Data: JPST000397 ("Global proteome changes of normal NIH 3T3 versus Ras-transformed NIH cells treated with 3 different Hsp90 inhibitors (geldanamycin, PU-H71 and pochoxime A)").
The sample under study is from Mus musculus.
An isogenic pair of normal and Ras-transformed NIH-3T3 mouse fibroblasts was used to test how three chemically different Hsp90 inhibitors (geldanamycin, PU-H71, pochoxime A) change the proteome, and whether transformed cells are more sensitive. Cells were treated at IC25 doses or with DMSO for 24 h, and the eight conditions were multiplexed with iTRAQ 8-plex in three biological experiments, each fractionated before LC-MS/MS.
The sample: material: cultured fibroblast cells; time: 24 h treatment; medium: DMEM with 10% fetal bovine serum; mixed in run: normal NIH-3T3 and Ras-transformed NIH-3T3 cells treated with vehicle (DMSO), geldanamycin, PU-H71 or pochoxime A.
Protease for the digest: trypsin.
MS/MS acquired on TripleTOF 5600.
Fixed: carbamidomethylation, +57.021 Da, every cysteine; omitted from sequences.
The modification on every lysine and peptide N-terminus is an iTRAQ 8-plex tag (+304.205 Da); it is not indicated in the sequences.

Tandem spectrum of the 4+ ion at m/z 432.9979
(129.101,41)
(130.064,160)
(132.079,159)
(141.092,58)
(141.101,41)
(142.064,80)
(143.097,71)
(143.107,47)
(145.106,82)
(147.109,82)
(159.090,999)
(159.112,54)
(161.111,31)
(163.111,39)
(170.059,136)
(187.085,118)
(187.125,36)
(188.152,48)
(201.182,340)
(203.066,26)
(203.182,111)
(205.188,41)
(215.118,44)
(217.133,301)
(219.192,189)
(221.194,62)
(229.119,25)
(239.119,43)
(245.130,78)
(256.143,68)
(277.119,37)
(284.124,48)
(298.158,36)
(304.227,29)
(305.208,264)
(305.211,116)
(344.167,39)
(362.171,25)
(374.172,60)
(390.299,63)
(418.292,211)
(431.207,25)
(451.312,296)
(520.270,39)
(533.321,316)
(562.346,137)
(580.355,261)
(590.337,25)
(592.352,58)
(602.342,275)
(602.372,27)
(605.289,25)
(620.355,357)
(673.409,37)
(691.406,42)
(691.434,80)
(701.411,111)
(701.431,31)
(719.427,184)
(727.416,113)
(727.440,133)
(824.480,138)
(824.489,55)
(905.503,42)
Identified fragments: y1 at 451.312, y2 at 580.355, y3 at 727.440, y4 at 824.480, b1 at 418.292, b2 at 533.321, b3 at 620.355, b4 at 719.427, b5 at 905.503, y2-H2O at 562.346, b3-H2O at 602.342, b4-H2O at 701.411, a1 at 390.299, a3 at 592.352, internal-DS at 203.066, internal-FE at 277.119, internal-PFE at 374.172, internal-WPF at 431.207, immonium W at 159.090, intact tag at 305.211
First choice: IDSVWPFEK (prob. 0.99)
Modified residues: only the fixed ones
Monoisotopic mass: 1727.9708 Da
Bond coverage: 8 of 8
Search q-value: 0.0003
Stretches of unproven order: none